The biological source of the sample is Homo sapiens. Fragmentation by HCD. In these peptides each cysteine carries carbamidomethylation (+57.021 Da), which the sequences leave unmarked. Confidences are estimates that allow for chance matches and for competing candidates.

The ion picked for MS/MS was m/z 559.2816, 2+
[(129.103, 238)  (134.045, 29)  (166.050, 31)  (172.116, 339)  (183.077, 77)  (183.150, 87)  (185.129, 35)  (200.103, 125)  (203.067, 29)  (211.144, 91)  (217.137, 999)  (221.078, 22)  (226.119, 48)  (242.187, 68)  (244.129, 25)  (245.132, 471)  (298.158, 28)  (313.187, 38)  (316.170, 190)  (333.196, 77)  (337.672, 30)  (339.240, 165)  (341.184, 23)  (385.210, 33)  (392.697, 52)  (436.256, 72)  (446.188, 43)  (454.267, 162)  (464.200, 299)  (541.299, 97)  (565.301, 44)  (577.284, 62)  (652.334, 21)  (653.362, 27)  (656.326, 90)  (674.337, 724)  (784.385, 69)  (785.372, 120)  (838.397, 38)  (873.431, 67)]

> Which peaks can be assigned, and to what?
y1 +D 134.045, y2 +S 221.078, y4 +KD 464.200, y5 +L 577.284, y6 +P 674.337, y6(2+) 337.672, y8 +AQ 873.431, b2 +ML 245.132, b3 +A 316.170, y2-H2O 203.067, y4-H2O 446.188, y6-H2O 656.326, y7-H2O 784.385, y7-NH3 785.372, y7-H2O(2+) 392.697, b3-H2O 298.158, a2 217.137, internal PL-CO 183.150, internal LA 185.129, internal AQ 200.103, internal PL 211.144, internal QP 226.119, internal LK 242.187, internal KD 244.129, internal LAQ 313.187, internal PLK 339.240, internal PLKD 454.267, internal PLKDS 541.299

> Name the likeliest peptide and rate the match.
1. MLAQPLKDSD (0.99)

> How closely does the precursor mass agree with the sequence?
Theory gives m/z 559.2815; the error is then +0.1 ppm.